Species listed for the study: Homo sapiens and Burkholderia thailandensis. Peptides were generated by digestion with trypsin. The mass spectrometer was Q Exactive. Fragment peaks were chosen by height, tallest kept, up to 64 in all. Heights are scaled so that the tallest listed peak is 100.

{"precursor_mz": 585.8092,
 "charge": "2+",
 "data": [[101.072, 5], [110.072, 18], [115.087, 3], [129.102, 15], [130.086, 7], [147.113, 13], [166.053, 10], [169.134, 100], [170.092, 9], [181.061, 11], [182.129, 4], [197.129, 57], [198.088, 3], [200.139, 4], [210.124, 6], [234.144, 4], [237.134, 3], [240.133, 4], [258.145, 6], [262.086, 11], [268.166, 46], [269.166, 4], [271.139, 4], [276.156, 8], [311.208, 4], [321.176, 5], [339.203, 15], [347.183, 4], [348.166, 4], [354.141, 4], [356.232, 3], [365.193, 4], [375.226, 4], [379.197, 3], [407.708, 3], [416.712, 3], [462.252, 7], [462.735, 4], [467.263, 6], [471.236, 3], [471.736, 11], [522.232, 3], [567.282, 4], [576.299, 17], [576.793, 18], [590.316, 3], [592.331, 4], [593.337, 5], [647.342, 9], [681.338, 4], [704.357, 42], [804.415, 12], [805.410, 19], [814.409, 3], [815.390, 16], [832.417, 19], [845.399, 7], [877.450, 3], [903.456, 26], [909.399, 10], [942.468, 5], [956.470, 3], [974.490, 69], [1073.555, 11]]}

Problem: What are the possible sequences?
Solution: PVAAQGGGASVEK (prob. 99%)

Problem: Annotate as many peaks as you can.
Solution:
| m/z | ion |
|---|---|
| 169.134 | a2+ |
| 974.490 | y11+ |
| 197.129 | b2+ |
| 268.166 | b3+ |
| 704.357 | y8+ |
| 903.456 | y10+ |
| 832.417 | y9+ |
| 815.390 | y9-NH3+ |
| 339.203 | b4+ |
| 129.102 | y1-H2O+ |
| 147.113 | y1+ |
| 1073.555 | y12+ |
| 647.342 | y7+ |
| 276.156 | y2+ |
| 462.252 | y4+ |
| 130.086 | y1-NH3+ |
| 258.145 | y2-H2O+ |
| 467.263 | b5+ |
| 101.072 | immonium Q |
| 375.226 | y3+ |
| 311.208 | a4+ |
| 271.139 | int(AAQ) |
| 814.409 | y9-H2O+ |
| 407.708 | y9-H2O++ |
| 877.450 | b11-H2O+ |
| 590.316 | y6+ |
| 416.712 | y9++ |

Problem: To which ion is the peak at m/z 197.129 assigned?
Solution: m/z 197.129 = b2+; the first 2 residues (PV), charge 1+.

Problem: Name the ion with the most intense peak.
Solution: The ion a2+ accounts for m/z 169.134: the first 2 residues (PV), charge 1+, minus CO.

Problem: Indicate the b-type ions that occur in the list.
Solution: b2, b3, b4 and b5.